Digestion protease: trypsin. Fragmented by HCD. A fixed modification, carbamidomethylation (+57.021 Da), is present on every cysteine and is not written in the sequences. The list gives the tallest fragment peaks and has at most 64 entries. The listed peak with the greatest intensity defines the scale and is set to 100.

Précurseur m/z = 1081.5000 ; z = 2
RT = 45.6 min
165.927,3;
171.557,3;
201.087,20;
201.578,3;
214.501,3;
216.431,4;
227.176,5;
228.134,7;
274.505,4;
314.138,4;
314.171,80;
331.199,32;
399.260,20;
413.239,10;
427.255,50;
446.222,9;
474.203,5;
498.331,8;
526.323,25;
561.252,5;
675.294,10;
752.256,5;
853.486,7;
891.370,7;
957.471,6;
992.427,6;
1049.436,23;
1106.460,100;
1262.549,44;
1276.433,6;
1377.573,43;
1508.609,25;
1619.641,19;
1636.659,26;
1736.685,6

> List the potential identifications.
- AELLVQMDGVGGTSENDDPSK | 0.99

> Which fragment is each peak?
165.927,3 [unknown];
171.557,3 [unknown];
201.087,20 [b2];
201.578,3 [unknown];
214.501,3 [unknown];
216.431,4 [unknown];
227.176,5 [internal-LL];
228.134,7 [internal-VQ];
274.505,4 [unknown];
314.138,4 [unknown];
314.171,80 [b3];
331.199,32 [y3];
399.260,20 [a4];
413.239,10 [unknown];
427.255,50 [b4];
446.222,9 [y4];
474.203,5 [internal-VQMD];
498.331,8 [a5];
526.323,25 [b5];
561.252,5 [y5];
675.294,10 [y6];
752.256,5 [unknown];
853.486,7 [unknown];
891.370,7 [y8];
957.471,6 [b9];
992.427,6 [y9];
1049.436,23 [y10];
1106.460,100 [y11];
1262.549,44 [y13];
1276.433,6 [unknown];
1377.573,43 [y14];
1508.609,25 [y15];
1619.641,19 [y16-NH3];
1636.659,26 [y16];
1736.685,6 [unknown]